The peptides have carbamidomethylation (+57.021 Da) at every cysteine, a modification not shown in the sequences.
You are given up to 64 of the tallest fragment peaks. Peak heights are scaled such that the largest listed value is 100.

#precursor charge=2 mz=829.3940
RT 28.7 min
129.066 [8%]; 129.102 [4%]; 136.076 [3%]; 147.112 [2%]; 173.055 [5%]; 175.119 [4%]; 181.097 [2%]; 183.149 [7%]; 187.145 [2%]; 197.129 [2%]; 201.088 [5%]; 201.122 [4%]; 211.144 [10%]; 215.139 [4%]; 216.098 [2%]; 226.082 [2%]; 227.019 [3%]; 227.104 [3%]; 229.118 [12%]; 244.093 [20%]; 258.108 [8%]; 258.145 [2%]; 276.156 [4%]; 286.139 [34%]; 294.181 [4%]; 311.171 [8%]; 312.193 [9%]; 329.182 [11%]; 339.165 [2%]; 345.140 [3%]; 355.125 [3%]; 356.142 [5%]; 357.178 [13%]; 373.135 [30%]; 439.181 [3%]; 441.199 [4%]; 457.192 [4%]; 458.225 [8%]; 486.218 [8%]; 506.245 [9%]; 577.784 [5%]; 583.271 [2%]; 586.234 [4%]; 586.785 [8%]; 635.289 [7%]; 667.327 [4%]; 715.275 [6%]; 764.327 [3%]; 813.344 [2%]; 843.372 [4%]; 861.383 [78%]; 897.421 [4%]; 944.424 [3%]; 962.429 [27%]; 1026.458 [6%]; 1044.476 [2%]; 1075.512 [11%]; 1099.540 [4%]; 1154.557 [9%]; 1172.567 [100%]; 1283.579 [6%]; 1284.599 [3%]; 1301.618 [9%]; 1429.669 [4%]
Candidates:
1. IDGAEPLTPEETEEK, probability 99%
Mods: none | Chemical formula: C70H112N16O30 | Error: +0.3 ppm | Intensity explained: 89% | Bonds covered: 12 of 14 | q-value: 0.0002 | Protein match: SWI/SNF-related matrix-associated actin-dependent regulator of chromatin subfamily A member 1 (SMARCA1, P28370) | Residues whose order the peaks leave open: I1-D2, T12-E13
Peak assignments: 147.112 (y1) | 276.156 (y2) | 506.245 (y4) | 635.289 (y5) | 764.327 (y6) | 861.383 (y7) | 962.429 (y8) | 1075.512 (y9) | 1172.567 (y10) | 586.785 (y10++) | 1301.618 (y11) | 1429.669 (y13) | 229.118 (b2) | 286.139 (b3) | 357.178 (b4) | 486.218 (b5) | 583.271 (b6) | 129.102 (y1-H2O) | 843.372 (y7-H2O) | 944.424 (y8-H2O) | 1154.557 (y10-H2O) | 577.784 (y10-H2O++) | 339.165 (b4-H2O) | 201.122 (a2) | 258.145 (a3) | 329.182 (a4) | 458.225 (a5) | 129.066 (int. GA) | 173.055 (int. DG) | 183.149 (int. PL-CO) | 187.145 (int. LT-CO) | 197.129 (int. LT-H2O) | 201.088 (int. AE) | 211.144 (int. PL) | 215.139 (int. LT) | 227.104 (int. EP) | 244.093 (int. DGA) | 258.108 (int. GAE) | 294.181 (int. PLT-H2O) | 312.193 (int. PLT) | 356.142 (int. PEE) | 373.135 (int. DGAE) | 457.192 (int. TPEE) | 586.234 (int. PEETE) | 667.327 (int. PLTPEE) | 715.275 (int. PEETEE)

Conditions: The sample comes from Homo sapiens. Proteins were proteolysed with trypsin. Acquisition: HCD on Orbitrap Exploris 480.